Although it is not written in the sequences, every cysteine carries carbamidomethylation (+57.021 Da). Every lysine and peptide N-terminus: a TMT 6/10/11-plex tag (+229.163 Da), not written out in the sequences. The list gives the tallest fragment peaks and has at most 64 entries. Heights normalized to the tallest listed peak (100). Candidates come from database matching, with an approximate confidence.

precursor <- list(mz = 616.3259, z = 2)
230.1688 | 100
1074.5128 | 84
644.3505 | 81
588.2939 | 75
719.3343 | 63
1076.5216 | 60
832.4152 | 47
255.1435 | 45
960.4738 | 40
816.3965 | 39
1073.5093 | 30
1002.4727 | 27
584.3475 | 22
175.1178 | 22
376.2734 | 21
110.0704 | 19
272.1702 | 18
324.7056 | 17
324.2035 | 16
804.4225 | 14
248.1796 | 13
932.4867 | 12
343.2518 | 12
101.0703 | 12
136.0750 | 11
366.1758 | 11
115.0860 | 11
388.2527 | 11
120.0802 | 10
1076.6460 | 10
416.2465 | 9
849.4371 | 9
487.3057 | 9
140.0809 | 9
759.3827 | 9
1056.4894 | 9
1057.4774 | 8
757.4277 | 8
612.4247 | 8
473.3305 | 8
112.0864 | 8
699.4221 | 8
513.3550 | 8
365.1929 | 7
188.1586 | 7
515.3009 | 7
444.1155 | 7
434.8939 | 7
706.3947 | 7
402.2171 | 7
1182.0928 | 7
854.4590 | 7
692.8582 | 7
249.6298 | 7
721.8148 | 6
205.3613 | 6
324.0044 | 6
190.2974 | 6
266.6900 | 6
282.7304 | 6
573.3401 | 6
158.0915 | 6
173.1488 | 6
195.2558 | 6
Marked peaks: y1 +R (175.1178) | y2 +P (272.1702) | y5 +MIQ (644.3505) | y6 +D (759.3827) | y7 +G (816.3965) | b1 +W (416.2465) | b3 +GD (588.2939) | b4 +M (719.3343) | b5 +I (832.4152) | b6 +Q (960.4738) | y1-NH3 (158.0915) | y2-NH3 (255.1435) | a1 (388.2527) | a5 (804.4225) | immonium Q (101.0703) | immonium R-NH3 (112.0864) | cleaved tag (230.1688)
Possible sequences: {"WGDMIQPR": "very strong"}
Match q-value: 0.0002; Source protein: Androgen dependent TFPI regulating protein (ADTRP, A0ABI7XFP9); Location: 219-226; Residues the ladder does not order: none

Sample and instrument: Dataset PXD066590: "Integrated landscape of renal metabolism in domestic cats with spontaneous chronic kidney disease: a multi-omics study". Sample from Felis catus. Recorded for this sample: material: kidney cortex. The digest was prepared with trypsin. Source instrument: Orbitrap Fusion Lumos.